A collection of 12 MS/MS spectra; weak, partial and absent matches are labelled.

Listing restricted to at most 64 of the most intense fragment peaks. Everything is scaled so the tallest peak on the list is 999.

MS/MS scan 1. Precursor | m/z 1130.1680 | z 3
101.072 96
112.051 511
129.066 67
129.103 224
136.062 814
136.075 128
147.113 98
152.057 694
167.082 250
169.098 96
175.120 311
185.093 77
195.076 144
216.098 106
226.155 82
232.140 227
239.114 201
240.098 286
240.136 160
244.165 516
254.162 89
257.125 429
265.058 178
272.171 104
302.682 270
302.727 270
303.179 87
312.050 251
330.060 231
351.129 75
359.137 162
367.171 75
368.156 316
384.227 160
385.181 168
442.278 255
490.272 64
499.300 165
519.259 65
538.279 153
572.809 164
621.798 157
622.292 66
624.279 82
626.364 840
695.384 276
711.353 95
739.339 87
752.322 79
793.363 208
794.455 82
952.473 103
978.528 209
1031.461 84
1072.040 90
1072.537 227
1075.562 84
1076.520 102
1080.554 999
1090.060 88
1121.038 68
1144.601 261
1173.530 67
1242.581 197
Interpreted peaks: imm(Q) 101.072, imm(Y) 136.075, y1 175.120, y2 232.140, b3-18 240.136, int QQQ 385.181, y4 442.278, y12-98^2+ 621.798, y6 626.364, y7-98 695.384, y13^2+ 752.322, y7 793.363, y8-98 794.455, y10-98 978.528, y10 1076.520, y12-98 1242.581
Hits:
- GSISQQMQQQQQQQQQYPS[+79.9663]PSVS[+79.9663]PSPLGR selected as M+1, probability 0.90

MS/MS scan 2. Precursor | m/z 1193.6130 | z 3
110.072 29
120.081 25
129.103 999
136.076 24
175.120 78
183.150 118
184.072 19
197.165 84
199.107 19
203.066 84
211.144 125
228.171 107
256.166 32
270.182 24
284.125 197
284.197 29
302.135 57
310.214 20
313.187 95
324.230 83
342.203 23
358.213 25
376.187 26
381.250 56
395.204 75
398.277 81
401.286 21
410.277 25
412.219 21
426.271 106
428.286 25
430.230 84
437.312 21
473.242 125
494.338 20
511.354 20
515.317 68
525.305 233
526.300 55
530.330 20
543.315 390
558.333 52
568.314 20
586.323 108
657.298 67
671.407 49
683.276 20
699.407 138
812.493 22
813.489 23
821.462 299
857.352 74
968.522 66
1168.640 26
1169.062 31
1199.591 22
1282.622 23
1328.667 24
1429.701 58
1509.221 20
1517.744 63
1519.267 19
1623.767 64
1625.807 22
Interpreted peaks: imm(H) 110.072, imm(F) 120.081, y1 175.120, b2 203.066, b3-18 284.125, int LLG 284.197, b3 302.135, int LPI 324.230, int DLL 342.203, int PIF 358.213, int IFD 376.187, y3 401.286, b4-18 412.219, int SVKL 428.286, b4 430.230, int PIFD 473.242, a5 515.317, b5-18 525.305, y4 530.330, b5 543.315, int PIFDL 586.323, int PIFDLL 699.407, y7 821.462, y8 968.522, y10 1168.640, y11 1328.667, y12 1429.701, y27^2+ 1517.744
Hits:
- DSVKLPIFDLLLLGC[+57.0215]GPDGHTC[+57.0215]SLFPGHELLR selected as M+2, probability 0.90

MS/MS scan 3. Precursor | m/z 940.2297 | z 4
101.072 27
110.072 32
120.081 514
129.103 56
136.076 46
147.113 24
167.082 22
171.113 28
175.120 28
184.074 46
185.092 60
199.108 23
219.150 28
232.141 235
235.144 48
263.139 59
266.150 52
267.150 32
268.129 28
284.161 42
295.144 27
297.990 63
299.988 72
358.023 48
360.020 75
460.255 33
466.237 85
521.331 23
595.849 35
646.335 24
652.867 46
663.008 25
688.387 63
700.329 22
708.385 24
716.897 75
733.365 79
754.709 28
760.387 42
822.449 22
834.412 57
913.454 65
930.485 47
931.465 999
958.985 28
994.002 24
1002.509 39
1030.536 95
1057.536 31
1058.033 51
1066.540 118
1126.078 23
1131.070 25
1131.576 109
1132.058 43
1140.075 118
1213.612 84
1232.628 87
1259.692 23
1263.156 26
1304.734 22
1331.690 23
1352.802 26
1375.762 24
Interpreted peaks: imm(Q) 101.072, imm(H) 110.072, imm(F) 120.081, int GL 171.113, y1 175.120, int PT 199.108, y2 232.141, int FF-28 267.150, int FF 295.144, y4 460.255, y8^2+ 466.237, b4 521.331, b11^2+ 595.849, y5 646.335, b12^2+ 652.867, b13^2+ 688.387, int PTSWLD 700.329, b14-17^2+ 708.385, b14^2+ 716.897, y6 733.365, b22^3+ 760.387, b16^2+ 822.449, y7 834.412, y8-18 913.454, b18^2+ 930.485, y8 931.465, b19^2+ 958.985, b20-17^2+ 994.002, b20^2+ 1002.509, y9 1030.536, b21-18^2+ 1057.536, b21-17^2+ 1058.033, b21^2+ 1066.540, b22-18^2+ 1131.070, y10 1131.576, b22^2+ 1140.075, b23^2+ 1213.612, y11 1232.628, b24^2+ 1263.156, b12 1304.734, y12 1331.690, b13 1375.762
Hits:
- KHVRPGLLSMANAGPNTN[+0.9840]GSQFFVTTVPTSWLDGR selected as M+1, probability 0.85
- none of these, probability 0.15

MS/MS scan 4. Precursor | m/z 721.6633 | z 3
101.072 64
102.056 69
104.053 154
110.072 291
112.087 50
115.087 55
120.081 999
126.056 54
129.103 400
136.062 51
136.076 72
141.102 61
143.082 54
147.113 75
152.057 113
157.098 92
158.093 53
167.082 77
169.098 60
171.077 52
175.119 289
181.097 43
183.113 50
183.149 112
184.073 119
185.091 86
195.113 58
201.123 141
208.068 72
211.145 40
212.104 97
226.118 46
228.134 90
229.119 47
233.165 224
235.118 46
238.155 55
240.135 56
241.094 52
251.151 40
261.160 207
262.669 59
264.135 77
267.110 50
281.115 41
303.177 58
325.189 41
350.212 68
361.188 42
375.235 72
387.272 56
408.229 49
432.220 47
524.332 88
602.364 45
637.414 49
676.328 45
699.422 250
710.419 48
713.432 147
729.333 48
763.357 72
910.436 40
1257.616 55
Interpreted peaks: imm(E) 102.056, imm(H) 110.072, imm(R-17) 112.087, imm(F) 120.081, y1-17 158.093, b2-98 171.077, y1 175.119, int LGG 228.134, y4^2+ 262.669, y3 387.272, y4 524.332, y5 637.414, y11 1257.616
Hits:
- S[+79.9663]TNGDTHLGGEDFDIHLVR, probability 0.30
- ST[+79.9663]NGDTHLGGEDFDIHLVR, probability 0.25
- STNGDT[+79.9663]HLGGEDFDIHLVR, probability 0.15
- none of these, probability 0.30
The site of the modification is ambiguous.

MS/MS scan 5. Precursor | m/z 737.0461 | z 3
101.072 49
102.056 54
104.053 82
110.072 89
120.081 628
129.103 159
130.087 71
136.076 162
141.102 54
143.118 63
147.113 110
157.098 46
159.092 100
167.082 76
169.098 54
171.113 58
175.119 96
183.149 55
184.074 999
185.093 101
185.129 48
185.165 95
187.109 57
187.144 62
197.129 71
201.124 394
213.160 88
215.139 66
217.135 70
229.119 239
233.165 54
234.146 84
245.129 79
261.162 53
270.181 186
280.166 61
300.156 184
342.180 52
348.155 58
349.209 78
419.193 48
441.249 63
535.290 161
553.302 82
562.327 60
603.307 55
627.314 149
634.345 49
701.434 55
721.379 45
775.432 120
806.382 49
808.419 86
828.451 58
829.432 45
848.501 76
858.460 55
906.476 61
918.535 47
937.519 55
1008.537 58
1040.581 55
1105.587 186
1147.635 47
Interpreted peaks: imm(E) 102.056, imm(M) 104.053, imm(F) 120.081, y1-18 129.103, y1-17 130.087, y1 147.113, imm(W) 159.092, a2 201.124, b2 229.119, b3 300.156, int AFE 348.155, y3 349.209, int AAFE 419.193, y4 535.290, y10^2+ 553.302, y6 721.379, y7 808.419, y9 1008.537, y10 1105.587
Hits:
- DLAMAAFEAALPSLSSVWTTK, probability 0.90

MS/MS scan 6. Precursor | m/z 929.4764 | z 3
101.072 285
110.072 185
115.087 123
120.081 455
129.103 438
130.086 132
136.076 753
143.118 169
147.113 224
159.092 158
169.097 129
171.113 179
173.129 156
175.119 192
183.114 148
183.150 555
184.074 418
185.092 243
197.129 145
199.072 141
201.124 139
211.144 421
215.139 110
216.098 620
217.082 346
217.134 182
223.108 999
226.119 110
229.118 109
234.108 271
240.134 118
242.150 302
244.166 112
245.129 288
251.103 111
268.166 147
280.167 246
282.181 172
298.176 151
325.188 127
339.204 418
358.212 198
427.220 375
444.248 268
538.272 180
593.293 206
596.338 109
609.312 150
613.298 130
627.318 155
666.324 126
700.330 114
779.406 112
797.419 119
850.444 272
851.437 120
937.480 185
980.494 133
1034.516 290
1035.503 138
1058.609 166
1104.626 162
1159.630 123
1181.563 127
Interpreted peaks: imm(F) 120.081, a2 143.118, b2 171.113, y1 175.119, b3 242.150, y8 850.444, y9 937.480
Hits:
- GLALGASTVM[+15.9949]MGGLLAGTTESPGTSFVSR selected as M+2, probability 0.20
- GLALGASTVMM[+15.9949]GGLLAGTTESPGTSFVSR selected as M+2, probability 0.15
- none of these, probability 0.65
The site of the modification is ambiguous.

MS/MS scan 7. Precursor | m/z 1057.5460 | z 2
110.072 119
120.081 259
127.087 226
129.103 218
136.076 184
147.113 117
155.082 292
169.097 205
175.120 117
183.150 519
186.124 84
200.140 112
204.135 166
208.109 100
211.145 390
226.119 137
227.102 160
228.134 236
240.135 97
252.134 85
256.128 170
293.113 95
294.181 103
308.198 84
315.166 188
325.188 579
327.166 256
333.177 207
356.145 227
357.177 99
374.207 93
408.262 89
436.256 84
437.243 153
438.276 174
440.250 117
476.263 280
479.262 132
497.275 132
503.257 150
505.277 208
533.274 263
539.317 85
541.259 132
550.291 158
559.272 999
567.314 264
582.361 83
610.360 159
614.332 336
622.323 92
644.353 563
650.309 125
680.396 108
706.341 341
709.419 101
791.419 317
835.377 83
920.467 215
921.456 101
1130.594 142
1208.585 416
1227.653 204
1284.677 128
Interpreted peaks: imm(F) 120.081, a2 127.087, y1-18 129.103, imm(Y) 136.076, y1 147.113, b2 155.082, y2-18 186.124, y2 204.135, b3-18 208.109, b3 226.119, y3-18 315.166, int PLN 325.188, y3 333.177, int PEE 356.145, int NLE 357.177, int PLY 374.207, a5 408.262, b5 436.256, b6-17 533.274, y5-18 541.259, y5 559.272, int PLNLE 567.314, int PLNLEI 680.396, y6 706.341, y7 835.377, y10 1208.585
Hits:
- GPAPLNLEIPLYEFPEEGK selected as M+1, probability 0.98

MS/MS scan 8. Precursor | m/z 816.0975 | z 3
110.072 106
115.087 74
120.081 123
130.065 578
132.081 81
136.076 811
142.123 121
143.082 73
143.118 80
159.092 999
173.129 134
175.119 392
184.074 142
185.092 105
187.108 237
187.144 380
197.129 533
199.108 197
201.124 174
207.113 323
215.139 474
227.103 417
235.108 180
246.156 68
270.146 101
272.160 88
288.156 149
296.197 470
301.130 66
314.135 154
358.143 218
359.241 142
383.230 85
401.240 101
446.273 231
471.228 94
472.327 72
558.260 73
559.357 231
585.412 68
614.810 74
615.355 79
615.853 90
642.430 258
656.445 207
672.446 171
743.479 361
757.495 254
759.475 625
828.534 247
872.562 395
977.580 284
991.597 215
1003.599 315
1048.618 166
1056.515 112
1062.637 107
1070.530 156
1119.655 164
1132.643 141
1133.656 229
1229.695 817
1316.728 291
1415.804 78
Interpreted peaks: no ion series assigned
Hits: no reliable match

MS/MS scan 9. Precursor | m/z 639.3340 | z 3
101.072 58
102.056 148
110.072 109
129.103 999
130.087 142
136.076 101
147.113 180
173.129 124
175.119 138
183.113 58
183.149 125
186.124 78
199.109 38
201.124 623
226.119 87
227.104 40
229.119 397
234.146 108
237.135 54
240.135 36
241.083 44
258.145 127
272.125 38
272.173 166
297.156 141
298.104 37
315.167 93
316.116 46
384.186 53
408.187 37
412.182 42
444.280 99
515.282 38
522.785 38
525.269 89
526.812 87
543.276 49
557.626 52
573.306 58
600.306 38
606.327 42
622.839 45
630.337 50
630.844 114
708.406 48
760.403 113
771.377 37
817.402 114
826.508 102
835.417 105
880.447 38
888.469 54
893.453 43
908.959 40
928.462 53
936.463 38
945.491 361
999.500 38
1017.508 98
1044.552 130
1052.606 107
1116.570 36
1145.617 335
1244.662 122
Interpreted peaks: imm(Q) 101.072, imm(E) 102.056, y1-18 129.103, y1-17 130.087, y1 147.113, a2 201.124, b2 229.119, y2 234.146, int TVG-18 240.135, int TVG 258.145, y4 444.280, y9^2+ 522.785, y10^2+ 573.306, y11^2+ 622.839, y6 760.403, b7 771.377, y7 888.469, y16^2+ 908.959, y8-17 928.462, y8 945.491, y9 1044.552, y10 1145.617, y11 1244.662
Hits:
- VEE[+14.0157]GDKVTVGQC[+57.0215]RPLSK, probability 0.55
- VEEGD[+14.0157]KVTVGQC[+57.0215]RPLSK, probability 0.25
- VEEGDK[+14.0157]VTVGQC[+57.0215]RPLSK, probability 0.05
The site of the modification is ambiguous.

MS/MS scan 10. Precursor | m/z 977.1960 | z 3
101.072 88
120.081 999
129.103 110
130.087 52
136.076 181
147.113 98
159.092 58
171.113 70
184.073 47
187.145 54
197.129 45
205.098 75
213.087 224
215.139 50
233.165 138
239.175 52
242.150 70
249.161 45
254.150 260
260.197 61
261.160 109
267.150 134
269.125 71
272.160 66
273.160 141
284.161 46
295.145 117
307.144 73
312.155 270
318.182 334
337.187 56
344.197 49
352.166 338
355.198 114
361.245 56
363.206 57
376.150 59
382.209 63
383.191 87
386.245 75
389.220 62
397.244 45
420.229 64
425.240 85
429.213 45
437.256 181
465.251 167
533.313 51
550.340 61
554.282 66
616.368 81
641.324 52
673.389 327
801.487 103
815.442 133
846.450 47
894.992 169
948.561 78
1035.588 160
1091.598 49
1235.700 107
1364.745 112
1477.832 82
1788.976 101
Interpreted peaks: imm(Q) 101.072, imm(F) 120.081, y1-18 129.103, y1-17 130.087, imm(Y) 136.076, y1 147.113, b2 171.113, int TL-28 187.145, int TL-18 197.129, int GF 205.098, int PD 213.087, int TL 215.139, int FL-28 233.165, int LQ 242.150, int GTL-18 254.150, y2 260.197, int FL 261.160, int FF-28 267.150, int GTL 272.160, int FF 295.145, int PDV 312.155, b3 318.182, int GFF 352.166, y3 361.245, int SFK 363.206, int YPD 376.150, int FLQ 389.220, int PDVI 425.240, a4 437.256, b4 465.251, int PDVIE 554.282, y6 616.368, y7 673.389, y8 801.487, y17^2+ 894.992, y9 948.561, y10 1035.588, y12 1235.700, y13 1364.745, y14 1477.832, y17 1788.976
Hits:
- IGFFLQGTLYPDVIESLSFKGPSATIK selected as M+1, probability 0.99

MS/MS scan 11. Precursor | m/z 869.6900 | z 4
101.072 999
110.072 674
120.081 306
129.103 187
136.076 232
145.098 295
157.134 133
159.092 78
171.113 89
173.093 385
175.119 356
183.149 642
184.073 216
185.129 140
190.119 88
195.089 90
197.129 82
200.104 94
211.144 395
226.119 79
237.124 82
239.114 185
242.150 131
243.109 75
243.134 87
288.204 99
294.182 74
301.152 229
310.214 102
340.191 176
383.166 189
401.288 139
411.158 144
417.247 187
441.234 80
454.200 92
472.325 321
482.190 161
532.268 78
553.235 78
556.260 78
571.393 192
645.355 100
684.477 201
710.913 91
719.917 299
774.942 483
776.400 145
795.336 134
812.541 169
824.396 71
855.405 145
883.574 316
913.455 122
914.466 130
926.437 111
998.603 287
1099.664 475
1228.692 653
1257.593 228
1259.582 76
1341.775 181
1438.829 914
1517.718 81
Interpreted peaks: imm(H) 110.072, imm(F) 120.081, y1 175.119, int AAG 200.104, int GAI 242.150, int AGGG 243.109, int PIV 310.214, a4 383.166, b4 411.158, y3 417.247, a5 454.200, b5 482.190, y4 532.268, b6 553.235, y5 645.355, y6 776.400, b10 795.336, y7 913.455, y7 isotope 914.466, y11 1257.593, y13 1517.718
Hits:
- TDGHAAGGGAISAVAATHTPIVFIGTGEHMLDLER selected as M+3, probability 0.90

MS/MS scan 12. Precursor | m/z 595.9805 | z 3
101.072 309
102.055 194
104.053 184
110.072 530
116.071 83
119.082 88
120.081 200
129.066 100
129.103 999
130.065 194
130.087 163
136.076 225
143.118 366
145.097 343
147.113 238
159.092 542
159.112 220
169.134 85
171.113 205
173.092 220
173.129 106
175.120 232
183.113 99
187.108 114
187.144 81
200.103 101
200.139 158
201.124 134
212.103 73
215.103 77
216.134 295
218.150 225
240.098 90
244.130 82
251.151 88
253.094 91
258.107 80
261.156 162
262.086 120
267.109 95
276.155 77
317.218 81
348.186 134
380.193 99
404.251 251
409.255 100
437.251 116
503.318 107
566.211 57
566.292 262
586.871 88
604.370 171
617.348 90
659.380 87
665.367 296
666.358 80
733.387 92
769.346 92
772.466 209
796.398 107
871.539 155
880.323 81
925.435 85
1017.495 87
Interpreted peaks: imm(Q) 101.072, imm(E) 102.055, imm(M) 104.053, imm(H) 110.072, y1-18 129.103, y1-17 130.087, y1 147.113, y3^2+ 159.112, b2 187.108, y2-18 200.139, y2-17 201.124, y2 218.150, y3 317.218, int LHE 380.193, y4 404.251, a4 409.255, b4 437.251, y5 503.318, b5 566.292, y6 604.370, b6 665.367, b7 796.398, b8 925.435
Hits:
- SVLHEVMEQQTVSVAK selected as M+1, probability 0.98

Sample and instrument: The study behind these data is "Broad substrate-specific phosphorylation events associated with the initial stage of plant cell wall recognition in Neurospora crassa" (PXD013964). Sample from Neurospora crassa. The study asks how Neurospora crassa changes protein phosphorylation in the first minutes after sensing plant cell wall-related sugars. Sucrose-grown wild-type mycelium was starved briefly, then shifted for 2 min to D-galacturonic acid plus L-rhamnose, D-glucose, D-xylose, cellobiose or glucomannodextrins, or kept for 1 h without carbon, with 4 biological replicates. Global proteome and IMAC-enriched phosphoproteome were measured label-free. The peptides come from proteins digested with trypsin. Analysis was carried out on Q Exactive.